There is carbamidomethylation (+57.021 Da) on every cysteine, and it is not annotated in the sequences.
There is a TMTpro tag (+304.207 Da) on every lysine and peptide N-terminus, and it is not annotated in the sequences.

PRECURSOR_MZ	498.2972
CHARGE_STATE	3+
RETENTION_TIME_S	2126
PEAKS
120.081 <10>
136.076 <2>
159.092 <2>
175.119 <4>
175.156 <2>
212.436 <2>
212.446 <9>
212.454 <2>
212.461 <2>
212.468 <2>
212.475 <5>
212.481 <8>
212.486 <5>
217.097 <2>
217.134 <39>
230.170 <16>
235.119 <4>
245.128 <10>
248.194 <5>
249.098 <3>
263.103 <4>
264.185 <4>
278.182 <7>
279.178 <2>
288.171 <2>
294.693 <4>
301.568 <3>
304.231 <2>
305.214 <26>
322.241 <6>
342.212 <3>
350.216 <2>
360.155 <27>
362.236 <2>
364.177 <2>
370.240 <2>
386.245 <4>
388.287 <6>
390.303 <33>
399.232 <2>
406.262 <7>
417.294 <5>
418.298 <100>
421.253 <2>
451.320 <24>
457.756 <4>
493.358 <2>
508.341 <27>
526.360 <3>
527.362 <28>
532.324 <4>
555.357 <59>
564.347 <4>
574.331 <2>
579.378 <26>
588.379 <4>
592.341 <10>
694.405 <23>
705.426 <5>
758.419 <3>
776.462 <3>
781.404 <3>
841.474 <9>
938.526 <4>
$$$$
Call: LHPFDAGK
Confidence: 99%
Other candidates: none close
PTMs: only the fixed ones; Precursor error: +0.2 ppm; Intensity explained: 72%; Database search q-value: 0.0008; Species: Rattus norvegicus; Neutral mass: 1491.870 Da; Order not shown by the fragments: none
Matched peaks: 120.08: imm(F) | 217.13: internal PF-CO | 235.12: internal HP | 245.13: internal PF | 263.10: internal FD | 278.18: b2++ | 305.21: intact tag | 360.16: internal PFD | 390.30: a1+ | 418.30: b1+ | 451.32: y1+ | 457.76: b5++ | 508.34: y2+ | 527.36: a2+ | 555.36: b2+ | 579.38: y3+ | 694.41: y4+ | 841.47: y5+ | 938.53: y6+

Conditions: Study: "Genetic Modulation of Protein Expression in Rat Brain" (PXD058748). Sample: Rattus norvegicus. Recorded for this sample: material: whole brain. The proteins were cleaved with trypsin. The mass spectrometer used was Orbitrap Fusion, with HCD as the fragmentation method.